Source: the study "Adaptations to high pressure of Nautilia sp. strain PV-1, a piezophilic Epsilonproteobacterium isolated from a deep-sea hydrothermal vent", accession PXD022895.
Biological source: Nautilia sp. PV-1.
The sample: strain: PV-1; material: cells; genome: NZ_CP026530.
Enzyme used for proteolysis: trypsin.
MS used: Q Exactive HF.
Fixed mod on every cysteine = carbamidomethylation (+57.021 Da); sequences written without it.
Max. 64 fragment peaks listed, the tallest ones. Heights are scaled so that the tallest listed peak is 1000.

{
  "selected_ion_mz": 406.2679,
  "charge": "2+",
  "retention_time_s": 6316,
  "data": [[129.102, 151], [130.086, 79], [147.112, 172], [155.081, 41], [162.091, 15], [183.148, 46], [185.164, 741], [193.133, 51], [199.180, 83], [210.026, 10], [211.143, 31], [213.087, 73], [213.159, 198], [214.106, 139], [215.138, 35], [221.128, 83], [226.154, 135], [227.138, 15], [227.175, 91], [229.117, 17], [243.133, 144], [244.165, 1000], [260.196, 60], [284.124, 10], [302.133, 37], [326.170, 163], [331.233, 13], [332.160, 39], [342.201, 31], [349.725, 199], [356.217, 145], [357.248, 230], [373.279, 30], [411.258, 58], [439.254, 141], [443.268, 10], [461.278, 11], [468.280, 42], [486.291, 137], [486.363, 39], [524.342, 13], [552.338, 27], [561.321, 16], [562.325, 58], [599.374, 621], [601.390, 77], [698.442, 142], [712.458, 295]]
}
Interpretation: LPDIIIK (probable, 95%)
Modified residues: none; Chemical formula: C39H70N8O10; Theoretical neutral mass: 810.5215 Da; Mass error: -0.3 ppm; Backbone bonds with an ion: 6 of 6; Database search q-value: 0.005; Observed mass: 810.521 Da
Marked peaks: 129.102 (y1-H2O) | 130.086 (y1-NH3) | 147.112 (y1) | 183.148 (a2) | 193.133 (b2-H2O) | 211.143 (b2) | 260.196 (y2) | 326.170 (b3) | 342.201 (internal-DII) | 349.725 (y6^2) | 373.279 (y3) | 411.258 (a4) | 439.254 (b4) | 486.363 (y4) | 524.342 (a5) | 552.338 (b5) | 601.390 (y5) | 698.442 (y6)
Likely also present: VLLELPK, 2+, precursor 406.27. Ions: 213.159 (b2) | 244.165 (y2) | 357.248 (y3) | 486.291 (y4) | 599.374 (y5) | 712.458 (y6)